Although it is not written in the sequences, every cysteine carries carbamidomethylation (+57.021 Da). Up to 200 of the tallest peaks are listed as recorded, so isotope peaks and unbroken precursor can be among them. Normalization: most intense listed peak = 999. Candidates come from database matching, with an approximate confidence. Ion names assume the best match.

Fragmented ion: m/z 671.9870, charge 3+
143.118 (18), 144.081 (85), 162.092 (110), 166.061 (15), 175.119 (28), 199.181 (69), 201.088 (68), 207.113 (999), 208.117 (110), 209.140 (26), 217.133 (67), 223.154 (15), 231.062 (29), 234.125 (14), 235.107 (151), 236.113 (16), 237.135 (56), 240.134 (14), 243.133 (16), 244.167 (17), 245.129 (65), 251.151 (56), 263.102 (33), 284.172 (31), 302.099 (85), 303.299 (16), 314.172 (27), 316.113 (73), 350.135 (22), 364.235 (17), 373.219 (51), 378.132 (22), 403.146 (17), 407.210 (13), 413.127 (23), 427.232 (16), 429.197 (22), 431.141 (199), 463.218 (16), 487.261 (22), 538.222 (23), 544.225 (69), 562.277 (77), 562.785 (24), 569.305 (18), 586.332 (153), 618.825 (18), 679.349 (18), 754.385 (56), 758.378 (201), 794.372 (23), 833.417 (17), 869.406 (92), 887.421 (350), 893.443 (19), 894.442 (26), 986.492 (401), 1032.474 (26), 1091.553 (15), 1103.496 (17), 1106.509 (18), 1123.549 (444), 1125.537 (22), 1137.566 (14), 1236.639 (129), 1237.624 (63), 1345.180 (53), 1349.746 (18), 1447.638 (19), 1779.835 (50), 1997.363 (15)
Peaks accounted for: y1 +R 175.119, y3 +PT 373.219, y4 +N 487.261, y5 +V 586.332, y7 +GD 758.378, y8 +E 887.421, y9 +V 986.492, y10 +H 1123.549, y10²⁺ 562.277, y11 +I 1236.639, y11²⁺ 618.825, y16 1779.835, b2 +SF 235.107, b3 +D 350.135, y5-NH3 569.305, y8-H2O 869.406, y10-NH3 1106.509, a2 207.113, internal AE 201.088, internal HV-CO 209.140, internal IH-CO 223.154, internal DD 231.062, internal HV 237.135, internal EI 243.133, internal IH 251.151, internal FD 263.102, internal DDA 302.099, internal AEI 314.172, internal DAE 316.113, internal IIH 364.235, internal FDD 378.132, internal DAEI 429.197, internal DDAE 431.141, a2+i 208.117, b2+i 236.113
Sequence: SFDDAEIIHVEGDVNPTR - 99%
Molecular formula: C86H132N24O32; Intensity explained: 78%; Backbone bonds with an ion: 11 of 17; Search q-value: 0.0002; Protein match: Obg-like ATPase 1 (BJF96_g7614, A0A2J8BWH0); Protein's organism: Verticillium dahliae; Measured neutral mass: 2012.939 Da

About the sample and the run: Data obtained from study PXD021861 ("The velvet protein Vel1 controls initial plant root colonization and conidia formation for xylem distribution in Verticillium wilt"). The origin of the sample is Verticillium dahliae JR2. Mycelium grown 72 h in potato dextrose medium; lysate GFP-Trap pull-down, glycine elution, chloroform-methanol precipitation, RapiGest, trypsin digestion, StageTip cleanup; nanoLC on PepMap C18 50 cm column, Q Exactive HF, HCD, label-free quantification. Recorded for this sample: strain: JR2; material: mycelium; medium: potato dextrose medium; time: 72 h growth; extract: GFP-Trap affinity pull-down. Digestion protease: trypsin. Note that the instrument was Q Exactive HF. Processing: isotope clusters collapsed and converted to charge 1; other peaks left as measured.